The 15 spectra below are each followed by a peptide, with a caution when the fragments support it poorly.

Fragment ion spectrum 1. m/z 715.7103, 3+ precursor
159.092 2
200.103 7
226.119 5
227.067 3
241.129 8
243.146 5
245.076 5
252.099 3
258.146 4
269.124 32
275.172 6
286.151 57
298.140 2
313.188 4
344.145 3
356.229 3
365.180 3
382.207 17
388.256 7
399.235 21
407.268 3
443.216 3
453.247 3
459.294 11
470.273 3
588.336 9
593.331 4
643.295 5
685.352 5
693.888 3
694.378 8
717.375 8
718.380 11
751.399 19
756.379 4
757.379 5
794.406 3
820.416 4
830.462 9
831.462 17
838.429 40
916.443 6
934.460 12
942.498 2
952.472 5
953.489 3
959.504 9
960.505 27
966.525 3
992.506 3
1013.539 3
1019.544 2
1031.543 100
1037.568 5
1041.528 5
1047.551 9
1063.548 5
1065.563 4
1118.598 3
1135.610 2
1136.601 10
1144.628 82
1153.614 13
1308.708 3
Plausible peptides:
1. EDVVTHLGTIAK[Carbamyl]SGTADFLK [probable]
Mods: carbamylation on K12
Theoretical neutral mass: 2144.1113 Da
Residues whose order the peaks leave open: E1-D2, T5-L7, G8-T9, A16-D17, F18-K20
Assigned peaks:
  227.067 b2-H2O
  245.076 b2
  344.145 b3
  356.229 int IAK[Carbamyl]
  407.268 y3
  443.216 b4
  588.336 y11-H2O 2+
  593.331 y5
  694.378 y6
  717.375 b14-H2O 2+
  751.399 y7
  794.406 b7
  820.416 y8-H2O
  838.429 y8
  934.460 b9-H2O
  942.498 y18-NH3 2+
  952.472 b9
  992.506 y9-NH3
  1037.568 a10
  1047.551 b10-H2O
  1063.548 y10-NH3
  1065.563 b10
  1118.598 b11-H2O
  1136.601 b11

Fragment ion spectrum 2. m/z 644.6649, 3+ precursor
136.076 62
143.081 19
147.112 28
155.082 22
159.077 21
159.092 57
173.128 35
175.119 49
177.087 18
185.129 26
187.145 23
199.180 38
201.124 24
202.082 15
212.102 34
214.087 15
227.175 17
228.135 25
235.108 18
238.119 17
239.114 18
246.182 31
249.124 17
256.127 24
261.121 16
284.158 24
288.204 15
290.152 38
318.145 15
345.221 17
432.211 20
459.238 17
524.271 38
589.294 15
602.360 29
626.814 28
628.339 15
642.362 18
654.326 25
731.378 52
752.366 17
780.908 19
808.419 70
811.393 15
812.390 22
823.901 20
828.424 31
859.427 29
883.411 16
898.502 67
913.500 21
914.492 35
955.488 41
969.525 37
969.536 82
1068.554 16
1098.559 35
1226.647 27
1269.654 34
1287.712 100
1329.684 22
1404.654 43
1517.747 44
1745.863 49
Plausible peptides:
1. LAVELGVVDRC[Carbamidomethyl]EEDLGR at M+2 [likely]
Assigned peaks:
  175.119 y1
  185.129 b2
  345.221 y3
  589.294 y5
  823.901 y14 2+
  1404.654 y12
  1517.747 y13
  1745.863 y15

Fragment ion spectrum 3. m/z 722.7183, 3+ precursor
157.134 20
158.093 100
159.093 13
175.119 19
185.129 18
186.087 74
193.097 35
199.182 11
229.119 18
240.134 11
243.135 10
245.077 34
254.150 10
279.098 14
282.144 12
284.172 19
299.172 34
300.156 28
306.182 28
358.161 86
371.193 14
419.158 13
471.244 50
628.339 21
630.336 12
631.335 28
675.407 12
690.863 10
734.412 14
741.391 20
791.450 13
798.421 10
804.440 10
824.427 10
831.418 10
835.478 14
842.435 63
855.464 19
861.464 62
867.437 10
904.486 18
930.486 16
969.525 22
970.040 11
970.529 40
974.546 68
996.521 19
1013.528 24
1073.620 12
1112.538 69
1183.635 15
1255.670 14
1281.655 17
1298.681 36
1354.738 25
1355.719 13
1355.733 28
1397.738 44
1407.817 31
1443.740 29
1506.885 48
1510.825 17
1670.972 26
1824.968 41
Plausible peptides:
1. NALDELIVDGIK[Carbamyl]TNTELHK [probable]
Mods: carbamylation on K12
Theoretical neutral mass: 2165.1328 Da
Residues whose order the peaks leave open: N1-A2, D4-L6, G10-I11, N14-L17, H18-K19
Assigned peaks:
  158.093 a2
  186.087 b2
  282.144 b3-NH3
  284.172 y2
  299.172 b3
  300.156 int ALD
  358.161 int LDE
  371.193 y6 2+
  471.244 int LDEL
  690.863 y12-NH3 2+
  741.391 y6
  824.427 y7-H2O
  842.435 y7
  996.521 y8-NH3
  1013.528 y8
  1183.635 y10
  1281.655 y11-NH3
  1298.681 y11
  1397.738 y12
  1510.825 y13

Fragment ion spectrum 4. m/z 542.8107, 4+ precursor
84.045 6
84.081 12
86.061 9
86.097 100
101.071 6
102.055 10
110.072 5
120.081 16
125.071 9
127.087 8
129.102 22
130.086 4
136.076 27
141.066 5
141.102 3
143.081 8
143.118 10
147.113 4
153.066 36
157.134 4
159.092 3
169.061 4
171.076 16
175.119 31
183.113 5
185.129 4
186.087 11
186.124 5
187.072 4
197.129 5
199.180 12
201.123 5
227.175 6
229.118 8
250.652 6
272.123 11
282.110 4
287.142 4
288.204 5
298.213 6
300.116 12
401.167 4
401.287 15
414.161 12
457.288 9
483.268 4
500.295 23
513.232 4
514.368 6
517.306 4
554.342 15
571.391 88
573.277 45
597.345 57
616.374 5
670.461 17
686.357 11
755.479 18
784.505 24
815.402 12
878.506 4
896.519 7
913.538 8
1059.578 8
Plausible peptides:
1. ANVTKPVVSYIAGVTAPPGK[Carbamyl]R [possible]
Assigned peaks:
  84.081 immonium K-NH3
  86.097 immonium L/I
  136.076 immonium Y
  169.061 b2-NH3
  175.119 y1
  186.087 b2
  250.652 y4 2+
  483.268 y4-NH3
  500.295 y4
  597.345 y5
  878.506 b9-H2O
  896.519 b9
  1059.578 b10

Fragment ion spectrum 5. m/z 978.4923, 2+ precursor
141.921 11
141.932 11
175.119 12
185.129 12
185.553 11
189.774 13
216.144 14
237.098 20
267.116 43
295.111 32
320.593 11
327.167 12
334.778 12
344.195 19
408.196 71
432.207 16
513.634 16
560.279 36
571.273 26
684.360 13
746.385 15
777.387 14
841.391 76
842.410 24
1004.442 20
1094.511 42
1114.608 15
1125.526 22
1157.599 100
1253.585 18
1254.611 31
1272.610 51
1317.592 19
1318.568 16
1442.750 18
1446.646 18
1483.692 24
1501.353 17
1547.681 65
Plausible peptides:
1. LAEEAGIDPNSIAGTGK[Carbamyl]GGR [unlikely]
Assigned peaks:
  175.119 y1
  185.129 b2
  571.273 b6
  684.360 b7
  746.385 y8
  1157.599 y12
  1254.611 y13-H2O
  1272.610 y13
  1442.750 y15

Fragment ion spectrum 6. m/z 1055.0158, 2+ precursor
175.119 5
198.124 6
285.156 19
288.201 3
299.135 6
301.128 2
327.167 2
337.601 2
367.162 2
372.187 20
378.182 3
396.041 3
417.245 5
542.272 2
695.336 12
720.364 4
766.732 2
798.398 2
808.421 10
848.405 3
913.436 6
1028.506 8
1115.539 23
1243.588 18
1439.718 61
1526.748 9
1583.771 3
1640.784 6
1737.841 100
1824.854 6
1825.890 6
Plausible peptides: no peptide assigned

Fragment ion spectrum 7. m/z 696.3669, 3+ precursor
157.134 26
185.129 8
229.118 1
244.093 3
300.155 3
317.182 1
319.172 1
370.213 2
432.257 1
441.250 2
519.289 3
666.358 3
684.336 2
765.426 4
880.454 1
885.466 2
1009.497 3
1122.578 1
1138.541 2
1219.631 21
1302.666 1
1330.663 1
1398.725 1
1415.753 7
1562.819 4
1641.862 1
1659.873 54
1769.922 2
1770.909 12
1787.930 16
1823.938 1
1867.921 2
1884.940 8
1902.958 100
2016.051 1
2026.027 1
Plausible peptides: no peptide assigned

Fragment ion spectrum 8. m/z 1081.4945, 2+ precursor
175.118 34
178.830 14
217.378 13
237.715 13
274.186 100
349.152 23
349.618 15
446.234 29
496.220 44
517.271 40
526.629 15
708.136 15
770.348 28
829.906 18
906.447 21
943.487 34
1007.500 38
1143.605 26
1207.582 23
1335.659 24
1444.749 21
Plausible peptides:
1. GGDFFSSEQSITM[Oxidation]AK[Carbamyl]AGDVR [possible]
Assigned peaks:
  175.118 y1
  274.186 y2
  446.234 y4
  517.271 y5
  906.447 y8
  943.487 y9-CH4SO
  1143.605 y11-CH4SO
  1335.659 y12

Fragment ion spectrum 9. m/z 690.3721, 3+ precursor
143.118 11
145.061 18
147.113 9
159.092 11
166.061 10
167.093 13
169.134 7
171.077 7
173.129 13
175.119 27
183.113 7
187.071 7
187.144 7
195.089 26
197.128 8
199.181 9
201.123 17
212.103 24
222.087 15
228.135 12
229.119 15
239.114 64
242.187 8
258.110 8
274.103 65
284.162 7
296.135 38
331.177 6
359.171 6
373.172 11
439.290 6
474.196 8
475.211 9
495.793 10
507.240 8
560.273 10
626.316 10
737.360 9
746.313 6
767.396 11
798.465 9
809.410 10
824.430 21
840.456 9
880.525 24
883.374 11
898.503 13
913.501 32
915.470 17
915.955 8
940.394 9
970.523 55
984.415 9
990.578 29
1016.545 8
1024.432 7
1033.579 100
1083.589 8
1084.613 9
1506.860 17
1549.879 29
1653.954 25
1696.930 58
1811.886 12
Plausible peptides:
1. SGEVFSSTLKPIGK[Carbamyl]SVSFR [unlikely]
2. SGEVFSSTLK[Carbamyl]PIGKSVSFR [unlikely]
These differ only in where the modification sits.
Assigned peaks for the leading candidate:
  145.061 b2
  175.119 y1
  274.103 b3
  373.172 b4
  840.456 y15-NH3 2+
  898.503 y16 2+
  1016.545 y9-NH3
  1033.579 y9
  1549.879 y14
  1696.930 y15

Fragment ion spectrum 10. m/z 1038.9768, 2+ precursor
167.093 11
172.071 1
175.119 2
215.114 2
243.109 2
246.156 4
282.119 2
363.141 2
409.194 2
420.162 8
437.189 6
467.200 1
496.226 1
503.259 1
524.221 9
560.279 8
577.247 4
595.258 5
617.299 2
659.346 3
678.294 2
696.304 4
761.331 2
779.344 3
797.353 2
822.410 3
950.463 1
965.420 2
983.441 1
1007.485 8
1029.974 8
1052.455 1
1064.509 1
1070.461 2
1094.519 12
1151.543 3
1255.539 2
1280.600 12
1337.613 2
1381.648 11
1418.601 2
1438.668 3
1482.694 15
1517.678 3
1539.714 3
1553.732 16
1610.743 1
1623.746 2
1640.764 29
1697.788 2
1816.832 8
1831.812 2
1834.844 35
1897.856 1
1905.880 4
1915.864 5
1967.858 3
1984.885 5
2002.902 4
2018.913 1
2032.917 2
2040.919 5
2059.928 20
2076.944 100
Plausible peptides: no reliable match

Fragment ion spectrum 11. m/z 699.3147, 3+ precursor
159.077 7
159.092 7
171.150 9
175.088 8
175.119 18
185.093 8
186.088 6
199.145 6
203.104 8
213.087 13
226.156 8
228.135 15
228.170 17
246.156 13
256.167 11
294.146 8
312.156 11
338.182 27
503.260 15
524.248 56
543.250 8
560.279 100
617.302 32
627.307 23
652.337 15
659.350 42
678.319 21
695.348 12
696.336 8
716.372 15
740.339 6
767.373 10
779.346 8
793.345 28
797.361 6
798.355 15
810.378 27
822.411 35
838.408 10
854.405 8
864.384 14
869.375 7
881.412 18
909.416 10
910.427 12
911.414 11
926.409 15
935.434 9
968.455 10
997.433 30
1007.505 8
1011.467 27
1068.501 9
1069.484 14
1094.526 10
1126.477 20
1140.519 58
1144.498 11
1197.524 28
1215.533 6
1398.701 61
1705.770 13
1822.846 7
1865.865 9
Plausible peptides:
1. ETVQYHEGAEAADK[Carbamyl]GEYR [possible]
Assigned peaks:
  175.119 y1
  203.104 a2
  213.087 b2-H2O
  312.156 b3-H2O
  338.182 y2
  524.248 y4
  678.319 y5-NH3
  695.348 y5
  740.339 b6-H2O
  793.345 y6-NH3
  810.378 y6
  864.384 y7-NH3
  869.375 b7-H2O
  881.412 y7
  926.409 b8-H2O
  935.434 y8-NH3
  997.433 b9-H2O
  1126.477 b10-H2O
  1144.498 b10
  1197.524 b11-H2O
  1215.533 b11
  1865.865 y16

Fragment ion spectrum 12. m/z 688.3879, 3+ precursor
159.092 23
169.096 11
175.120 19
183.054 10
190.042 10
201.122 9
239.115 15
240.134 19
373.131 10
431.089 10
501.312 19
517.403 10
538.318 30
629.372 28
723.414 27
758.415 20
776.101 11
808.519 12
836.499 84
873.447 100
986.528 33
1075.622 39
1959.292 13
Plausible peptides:
1. LNRPLELPAALDEQAALAR at M+2 [probable]
Mods: none
Theoretical neutral mass: 2060.1378 Da
Residues whose order the peaks leave open: L1-E6, P8-A10, A15-A18
Assigned peaks:
  169.096 int PA
  175.120 y1
  240.134 int PAA
  501.312 y5
  538.318 b10 2+
  629.372 y6
  723.414 b6
  758.415 y7
  836.499 b7
  873.447 y8
  986.528 y9
  1075.622 b10

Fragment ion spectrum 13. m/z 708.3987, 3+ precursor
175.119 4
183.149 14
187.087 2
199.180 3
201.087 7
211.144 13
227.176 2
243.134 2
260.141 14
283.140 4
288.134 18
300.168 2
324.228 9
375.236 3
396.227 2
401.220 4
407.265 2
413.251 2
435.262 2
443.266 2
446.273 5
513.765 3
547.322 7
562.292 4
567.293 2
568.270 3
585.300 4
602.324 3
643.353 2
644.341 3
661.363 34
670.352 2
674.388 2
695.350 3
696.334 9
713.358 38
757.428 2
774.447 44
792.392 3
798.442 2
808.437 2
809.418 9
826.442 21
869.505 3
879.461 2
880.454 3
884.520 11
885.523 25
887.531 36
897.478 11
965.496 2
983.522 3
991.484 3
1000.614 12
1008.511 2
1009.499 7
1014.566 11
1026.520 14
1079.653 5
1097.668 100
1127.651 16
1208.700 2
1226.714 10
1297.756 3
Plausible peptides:
1. LTPAQSPGESIKAIKE[Carbamidomethyl]QLR [unlikely]
Assigned peaks:
  175.119 y1
  413.251 y6-H2O 2+
  585.300 y4-NH3
  602.324 y4
  798.442 y14-NH3 2+

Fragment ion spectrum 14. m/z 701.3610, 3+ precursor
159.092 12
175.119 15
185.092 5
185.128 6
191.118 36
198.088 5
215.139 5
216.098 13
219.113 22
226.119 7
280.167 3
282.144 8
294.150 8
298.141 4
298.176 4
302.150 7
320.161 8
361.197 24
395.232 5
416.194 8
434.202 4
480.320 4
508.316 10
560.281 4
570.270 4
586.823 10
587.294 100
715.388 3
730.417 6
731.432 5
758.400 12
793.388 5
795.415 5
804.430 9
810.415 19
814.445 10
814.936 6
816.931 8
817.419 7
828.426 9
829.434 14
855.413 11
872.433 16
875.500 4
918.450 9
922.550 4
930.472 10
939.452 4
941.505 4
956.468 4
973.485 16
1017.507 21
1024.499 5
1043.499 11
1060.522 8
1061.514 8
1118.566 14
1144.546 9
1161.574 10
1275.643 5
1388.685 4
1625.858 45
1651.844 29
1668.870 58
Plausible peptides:
1. AFTNPPSILTSTNK[Carbamyl]PEWR [probable]
Mods: carbamylation on K14
Theoretical neutral mass: 2101.0593 Da
Residues whose order the peaks leave open: A1-F2, P5-I8, P15-E16
Assigned peaks:
  159.092 immonium W
  175.119 y1
  185.092 int PS
  191.118 a2
  198.088 int TN-H2O
  215.139 int LT
  216.098 int TN
  219.113 b2
  280.167 int PSI-H2O
  282.144 int PPS
  294.150 y4 2+
  298.176 int PSI
  302.150 b3-H2O
  320.161 b3
  361.197 y2
  395.232 int PPSI
  416.194 b4-H2O
  434.202 b4
  508.316 int PPSIL
  570.270 y4-NH3
  587.294 y4
  758.400 y5
  810.415 b8-H2O
  828.426 b8
  855.413 y6-NH3
  872.433 y6
  941.505 b9
  956.468 y7-NH3
  973.485 y7
  1043.499 y8-NH3
  1060.522 y8
  1144.546 y9-NH3
  1161.574 y9
  1651.844 y14-NH3
  1668.870 y14

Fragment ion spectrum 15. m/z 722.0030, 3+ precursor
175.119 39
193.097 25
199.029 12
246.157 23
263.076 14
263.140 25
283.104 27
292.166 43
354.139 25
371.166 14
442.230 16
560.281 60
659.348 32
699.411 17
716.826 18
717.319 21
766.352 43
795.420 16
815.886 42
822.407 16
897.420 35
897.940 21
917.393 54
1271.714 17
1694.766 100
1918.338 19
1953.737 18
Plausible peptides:
1. GNQAVYVC[Carbamidomethyl]ADDAHGSAIM[Oxidation]LR [unlikely]
Assigned peaks:
  175.119 y1
  263.140 int VY
  283.104 b3-NH3
  354.139 b4-NH3
  371.166 b4
  442.230 y8-NH3 2+
  699.411 y7-CH4SO
  716.826 y13 2+
  766.352 y14 2+
  897.420 y16 2+
  1694.766 y15

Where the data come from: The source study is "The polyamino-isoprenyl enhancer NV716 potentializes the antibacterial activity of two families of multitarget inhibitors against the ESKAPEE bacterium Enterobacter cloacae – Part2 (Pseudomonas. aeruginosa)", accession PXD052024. The sample originates from Pseudomonas aeruginosa BWHPSA046. Digestion enzyme: trypsin. Measurements were performed with Q Exactive Plus as the instrument. Peaks come from MaxQuant's processed lists, in which most multiply charged fragments are given as 1+.